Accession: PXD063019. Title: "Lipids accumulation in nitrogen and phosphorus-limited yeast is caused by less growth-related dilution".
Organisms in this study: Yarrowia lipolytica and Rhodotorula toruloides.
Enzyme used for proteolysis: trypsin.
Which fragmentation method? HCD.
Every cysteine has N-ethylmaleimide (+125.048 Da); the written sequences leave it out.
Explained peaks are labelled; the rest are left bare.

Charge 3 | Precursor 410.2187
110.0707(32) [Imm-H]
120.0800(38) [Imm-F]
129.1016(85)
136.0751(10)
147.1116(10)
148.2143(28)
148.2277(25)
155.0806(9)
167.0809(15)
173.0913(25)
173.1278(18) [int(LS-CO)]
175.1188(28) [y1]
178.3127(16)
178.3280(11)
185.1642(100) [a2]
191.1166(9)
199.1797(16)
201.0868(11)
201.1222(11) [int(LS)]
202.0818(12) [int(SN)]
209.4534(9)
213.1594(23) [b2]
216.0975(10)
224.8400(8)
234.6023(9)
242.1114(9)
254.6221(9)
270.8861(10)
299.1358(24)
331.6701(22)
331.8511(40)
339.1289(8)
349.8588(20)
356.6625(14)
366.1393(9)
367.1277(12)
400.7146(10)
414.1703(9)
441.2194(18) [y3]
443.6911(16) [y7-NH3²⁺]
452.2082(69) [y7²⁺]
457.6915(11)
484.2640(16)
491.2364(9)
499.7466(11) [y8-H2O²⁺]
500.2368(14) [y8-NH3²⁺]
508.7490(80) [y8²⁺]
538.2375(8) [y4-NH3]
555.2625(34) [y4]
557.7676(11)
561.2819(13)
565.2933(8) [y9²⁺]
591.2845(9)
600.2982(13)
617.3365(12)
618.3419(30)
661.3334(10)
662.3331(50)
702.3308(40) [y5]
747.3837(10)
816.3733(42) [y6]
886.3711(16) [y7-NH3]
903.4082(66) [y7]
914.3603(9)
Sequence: VILSNFNHER
Match confidence: 99%
Modifications: none | Molecular formula: C54H85N17O16 | Calculated mass: 1227.6360 Da | Mass error: -1.4 ppm | Matched intensity: 49% | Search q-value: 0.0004 | Stretches of unproven order: H8-E9